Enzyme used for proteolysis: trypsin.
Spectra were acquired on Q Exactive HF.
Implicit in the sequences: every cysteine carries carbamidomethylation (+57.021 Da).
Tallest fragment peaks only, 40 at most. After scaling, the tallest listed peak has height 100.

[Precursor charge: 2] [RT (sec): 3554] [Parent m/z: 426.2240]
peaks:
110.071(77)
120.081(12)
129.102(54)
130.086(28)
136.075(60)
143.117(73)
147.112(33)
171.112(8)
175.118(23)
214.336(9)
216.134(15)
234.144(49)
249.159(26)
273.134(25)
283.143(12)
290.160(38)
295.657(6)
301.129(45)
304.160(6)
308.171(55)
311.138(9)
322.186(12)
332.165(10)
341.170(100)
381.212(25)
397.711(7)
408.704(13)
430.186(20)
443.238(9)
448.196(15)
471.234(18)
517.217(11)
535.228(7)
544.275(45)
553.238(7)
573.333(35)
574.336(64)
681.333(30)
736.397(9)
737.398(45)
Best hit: GLHYFSK
Match probability: 99%
Modified residues: none; Chemical formula: C41H58N10O10; Monoisotopic mass: 850.4337 Da; Mass error: -0.3 ppm; Share of listed intensity explained: 75%; Backbone bonds with an ion: 6 of 6; Measured neutral mass: 850.433 Da; Residues the ladder does not order: none
Peak assignments:
147.112,y1 +K
234.144,y2 +S
381.212,y3 +F
544.275,y4 +Y
681.333,y5 +H
341.170,y5²⁺
397.711,y6²⁺ +L
171.112,b2 +GL
308.171,b3 +H
471.234,b4 +Y
129.102,y1-H2O
130.086,y1-NH3
216.134,y2-H2O
332.165,y5-H2O²⁺
290.160,b3-H2O
143.117,a2
443.238,a4
273.134,int. HY-CO
283.143,int. YF-CO
301.129,int. HY
311.138,int. YF
448.196,int. HYF
535.228,int. HYFS
110.071,H immonium
120.081,F immonium
136.075,Y immonium